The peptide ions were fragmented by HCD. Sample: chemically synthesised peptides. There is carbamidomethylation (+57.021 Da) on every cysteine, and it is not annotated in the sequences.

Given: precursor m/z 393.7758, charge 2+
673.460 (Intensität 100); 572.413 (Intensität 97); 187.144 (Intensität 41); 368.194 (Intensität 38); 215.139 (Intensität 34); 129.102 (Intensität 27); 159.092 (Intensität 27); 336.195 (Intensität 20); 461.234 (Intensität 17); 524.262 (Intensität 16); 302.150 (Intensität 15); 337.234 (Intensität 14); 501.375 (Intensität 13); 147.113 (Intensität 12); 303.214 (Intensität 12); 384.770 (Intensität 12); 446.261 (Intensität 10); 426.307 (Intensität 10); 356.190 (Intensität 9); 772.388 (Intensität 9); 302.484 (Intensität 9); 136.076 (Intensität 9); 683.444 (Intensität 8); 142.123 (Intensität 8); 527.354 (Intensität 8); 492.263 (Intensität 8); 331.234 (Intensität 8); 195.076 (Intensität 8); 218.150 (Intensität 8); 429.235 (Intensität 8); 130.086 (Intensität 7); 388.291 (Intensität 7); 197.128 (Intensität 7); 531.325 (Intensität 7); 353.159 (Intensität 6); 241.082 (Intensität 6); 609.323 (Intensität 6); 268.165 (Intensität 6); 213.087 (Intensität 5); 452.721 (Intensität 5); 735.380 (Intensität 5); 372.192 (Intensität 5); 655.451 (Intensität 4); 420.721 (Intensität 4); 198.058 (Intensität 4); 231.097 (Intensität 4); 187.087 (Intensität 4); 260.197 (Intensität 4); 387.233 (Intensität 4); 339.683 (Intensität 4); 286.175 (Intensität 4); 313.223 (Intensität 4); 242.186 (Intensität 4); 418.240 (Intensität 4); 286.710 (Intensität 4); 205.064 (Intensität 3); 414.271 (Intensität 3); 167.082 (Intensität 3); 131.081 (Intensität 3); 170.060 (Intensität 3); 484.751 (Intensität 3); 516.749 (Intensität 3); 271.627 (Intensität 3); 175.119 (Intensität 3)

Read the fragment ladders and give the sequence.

Since the precursor at m/z 393.7758 has charge 2+, its neutral mass is 785.537 Da.

Start at 19.018 (water plus a proton) and follow the y series from the C-terminus:
y1 147.113: +128.095 = K
y2 260.197: +113.084 = L/I
y3 388.291: +128.094 = K
y4 501.375: +113.084 = L/I
y5 572.413: +71.038 = A
y6 673.460: +101.047 = T
Spacing between the final y ion and MH+: 113.08 = L/I

Series: b; read from: N-terminus; start: a proton (1.007):
b2 215.139: +214.132 = tentatively L/I + T, order unknown
b3 286.175: +71.036 = A
b5 527.354: +241.179 = tentatively K + L/I, order unknown
Between the last b ion and the whole peptide (MH+ - H2O): 241.18 = tentatively K + L/I, order unknown

The matched peptide reads ITALKIK and has a calculated mass of 785.537 Da. These steps cannot tell L from I.

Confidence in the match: firm, 99%
Ion assignments: 673.460 [y6], 572.413 [y5], 187.144 [a2], 215.139 [b2], 129.102 [y1-H2O], 337.234 [y6^2], 501.375 [y4], 147.113 [y1], 384.770 [parent-H2O^2], 426.307 [ALKI internal], 527.354 [b5], 130.086 [y1-NH3], 388.291 [y3], 197.128 [b2-H2O], 268.165 [b3-H2O], 655.451 [y6-H2O], 260.197 [y2], 286.175 [b3], 313.223 [ALK internal], 242.186 [y2-H2O], 286.710 [y5^2], 414.271 [TALK internal]